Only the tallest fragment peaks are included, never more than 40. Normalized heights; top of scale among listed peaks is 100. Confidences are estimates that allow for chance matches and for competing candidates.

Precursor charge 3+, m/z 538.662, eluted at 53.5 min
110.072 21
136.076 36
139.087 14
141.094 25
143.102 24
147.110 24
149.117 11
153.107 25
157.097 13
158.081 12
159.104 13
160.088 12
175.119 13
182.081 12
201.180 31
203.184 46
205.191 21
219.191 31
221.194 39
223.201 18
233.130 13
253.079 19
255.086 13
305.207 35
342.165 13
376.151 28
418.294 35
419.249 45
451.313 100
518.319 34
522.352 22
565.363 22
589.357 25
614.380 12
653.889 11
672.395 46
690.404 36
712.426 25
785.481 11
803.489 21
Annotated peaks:
451.313	y1
565.363	y2
712.426	y3
419.249	b1
518.319	b2
589.357	b3
690.404	b4
803.489	b5
672.395	b4-H2O
785.481	b5-H2O
ID: (itraq8)-NVATLVFNK(itraq8) (99%)
Intensity explained: 36%; Backbone bonds with an ion: 8 of 8; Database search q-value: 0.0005; Specificity: one end was not made by the enzyme; Order not shown by the fragments: none

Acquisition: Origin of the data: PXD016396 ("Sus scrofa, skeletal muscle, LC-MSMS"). The biological source of the sample is Sus scrofa domesticus. Conditions of this sample: run type: fraction series; strain: Duroc x Landrace x Large White crossbred; material: longissimus dorsi skeletal muscle; multiplexed diets: control (1.31% lysine), lysine deficiency (0.83% lysine), lysine rescue, pooled reference; fraction: 10. Cleaved with trypsin. Instrument: Orbitrap Fusion (fragmentation by HCD).